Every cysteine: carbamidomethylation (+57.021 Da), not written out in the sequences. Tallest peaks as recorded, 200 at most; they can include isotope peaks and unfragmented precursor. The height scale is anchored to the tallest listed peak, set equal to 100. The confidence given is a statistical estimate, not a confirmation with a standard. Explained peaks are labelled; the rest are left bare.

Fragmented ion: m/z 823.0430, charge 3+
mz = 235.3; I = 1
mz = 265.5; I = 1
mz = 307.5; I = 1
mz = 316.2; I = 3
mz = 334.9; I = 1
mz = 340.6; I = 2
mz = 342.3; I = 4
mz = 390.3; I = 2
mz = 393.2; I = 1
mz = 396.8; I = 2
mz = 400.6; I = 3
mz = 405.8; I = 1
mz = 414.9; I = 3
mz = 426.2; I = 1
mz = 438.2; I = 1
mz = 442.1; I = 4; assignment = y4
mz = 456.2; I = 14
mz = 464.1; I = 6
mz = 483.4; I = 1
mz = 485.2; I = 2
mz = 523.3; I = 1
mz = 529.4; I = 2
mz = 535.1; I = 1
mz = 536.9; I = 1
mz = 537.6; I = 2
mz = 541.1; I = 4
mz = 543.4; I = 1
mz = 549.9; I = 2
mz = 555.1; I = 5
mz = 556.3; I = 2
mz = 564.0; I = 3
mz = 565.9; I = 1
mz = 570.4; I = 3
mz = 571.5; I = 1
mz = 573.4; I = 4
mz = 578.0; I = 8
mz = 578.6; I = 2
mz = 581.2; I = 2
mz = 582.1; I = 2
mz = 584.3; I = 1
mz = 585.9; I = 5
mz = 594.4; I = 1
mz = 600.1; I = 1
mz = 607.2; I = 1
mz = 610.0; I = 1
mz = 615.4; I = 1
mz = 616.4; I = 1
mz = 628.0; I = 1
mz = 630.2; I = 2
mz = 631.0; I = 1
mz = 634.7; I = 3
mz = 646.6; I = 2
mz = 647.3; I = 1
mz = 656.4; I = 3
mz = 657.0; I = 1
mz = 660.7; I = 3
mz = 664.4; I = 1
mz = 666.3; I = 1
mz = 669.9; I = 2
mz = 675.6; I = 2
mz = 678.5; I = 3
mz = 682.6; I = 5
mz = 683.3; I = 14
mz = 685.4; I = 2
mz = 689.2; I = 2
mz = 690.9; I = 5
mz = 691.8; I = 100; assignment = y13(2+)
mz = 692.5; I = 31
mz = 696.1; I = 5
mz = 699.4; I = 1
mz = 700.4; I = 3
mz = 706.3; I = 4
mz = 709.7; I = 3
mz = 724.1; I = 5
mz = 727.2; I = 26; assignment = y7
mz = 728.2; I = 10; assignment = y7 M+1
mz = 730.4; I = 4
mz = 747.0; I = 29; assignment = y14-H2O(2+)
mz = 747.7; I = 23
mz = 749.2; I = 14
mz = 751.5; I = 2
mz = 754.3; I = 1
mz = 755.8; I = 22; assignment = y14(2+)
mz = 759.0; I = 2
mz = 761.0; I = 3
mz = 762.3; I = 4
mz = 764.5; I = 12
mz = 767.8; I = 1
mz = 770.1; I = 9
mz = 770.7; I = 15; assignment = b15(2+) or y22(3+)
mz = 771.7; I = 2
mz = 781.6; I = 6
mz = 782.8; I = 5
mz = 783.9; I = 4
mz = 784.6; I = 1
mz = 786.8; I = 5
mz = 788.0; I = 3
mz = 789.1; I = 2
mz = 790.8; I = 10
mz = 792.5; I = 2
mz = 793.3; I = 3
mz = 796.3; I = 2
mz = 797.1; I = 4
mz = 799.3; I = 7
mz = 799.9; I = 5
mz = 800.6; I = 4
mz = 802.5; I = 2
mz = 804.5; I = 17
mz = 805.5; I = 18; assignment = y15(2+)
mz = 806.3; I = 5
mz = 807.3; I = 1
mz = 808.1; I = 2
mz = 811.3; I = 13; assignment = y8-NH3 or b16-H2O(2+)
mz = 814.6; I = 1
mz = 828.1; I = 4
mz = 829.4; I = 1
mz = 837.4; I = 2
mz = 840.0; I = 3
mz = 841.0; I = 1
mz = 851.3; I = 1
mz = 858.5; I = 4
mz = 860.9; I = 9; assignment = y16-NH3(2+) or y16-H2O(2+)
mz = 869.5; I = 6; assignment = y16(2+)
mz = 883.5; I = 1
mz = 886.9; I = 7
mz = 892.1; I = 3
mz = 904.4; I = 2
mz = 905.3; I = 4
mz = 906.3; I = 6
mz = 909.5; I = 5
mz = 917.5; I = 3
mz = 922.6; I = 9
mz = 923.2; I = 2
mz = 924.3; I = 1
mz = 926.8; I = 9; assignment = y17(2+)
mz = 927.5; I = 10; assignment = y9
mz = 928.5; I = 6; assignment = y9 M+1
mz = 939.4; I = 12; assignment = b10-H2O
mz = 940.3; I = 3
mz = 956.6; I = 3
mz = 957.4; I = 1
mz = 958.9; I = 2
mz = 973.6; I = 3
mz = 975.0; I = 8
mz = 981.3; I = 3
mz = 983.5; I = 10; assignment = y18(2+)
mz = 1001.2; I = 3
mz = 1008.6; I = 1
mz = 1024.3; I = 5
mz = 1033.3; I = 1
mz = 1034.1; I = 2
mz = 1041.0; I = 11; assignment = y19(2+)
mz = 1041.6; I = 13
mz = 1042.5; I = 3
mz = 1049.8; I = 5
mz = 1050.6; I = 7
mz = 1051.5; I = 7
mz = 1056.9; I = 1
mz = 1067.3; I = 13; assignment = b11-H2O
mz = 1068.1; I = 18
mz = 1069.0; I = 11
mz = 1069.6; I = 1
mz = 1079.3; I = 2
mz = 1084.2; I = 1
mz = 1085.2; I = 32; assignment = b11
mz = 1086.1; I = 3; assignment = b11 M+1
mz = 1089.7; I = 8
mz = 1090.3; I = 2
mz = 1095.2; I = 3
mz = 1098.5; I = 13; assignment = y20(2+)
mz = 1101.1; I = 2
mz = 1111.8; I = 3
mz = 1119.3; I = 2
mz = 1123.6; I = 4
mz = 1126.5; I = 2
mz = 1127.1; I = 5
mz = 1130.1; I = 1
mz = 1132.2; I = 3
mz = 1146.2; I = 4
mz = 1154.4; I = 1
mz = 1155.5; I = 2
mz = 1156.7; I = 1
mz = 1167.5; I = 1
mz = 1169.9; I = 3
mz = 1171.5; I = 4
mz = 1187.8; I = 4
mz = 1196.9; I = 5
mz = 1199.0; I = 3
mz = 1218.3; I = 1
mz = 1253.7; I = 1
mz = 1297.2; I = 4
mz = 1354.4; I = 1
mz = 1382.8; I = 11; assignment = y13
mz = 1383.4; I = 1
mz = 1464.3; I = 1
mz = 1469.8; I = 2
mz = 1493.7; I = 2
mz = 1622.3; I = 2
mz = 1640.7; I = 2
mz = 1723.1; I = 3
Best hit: ASGGNDNNQVQPDQDVTPTSGTHK (prob. 0.99)
Precursor mass error: +2.6 ppm
Backbone bonds with an ion: 11 of 23
Source protein: Cell wall hydrolase/muramidase (acm2, F9URD9)
Organism: Lactiplantibacillus plantarum
Precursor neutral mass: 2466.107 Da
Specificity: one end was not made by the enzyme
Residues the ladder does not order: A1-G4, P12-D15, V16-T17, P18-S20, G21-K24

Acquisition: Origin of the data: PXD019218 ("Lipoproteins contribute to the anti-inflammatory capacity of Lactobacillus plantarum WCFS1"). Species of origin: Lactiplantibacillus plantarum WCFS1. Recorded for this sample: strain: WCFS1; material: culture supernatant proteins; medium: chemically defined medium; extract: TCA precipitation, SDS-PAGE gel slices; genotype: lgt deletion mutant; fraction: gel slice 1. The proteins were cleaved with trypsin. Recorded with CID fragmentation (instrument: LTQ Orbitrap). Fragments were measured at unit resolution, so match them within 0.5 m/z.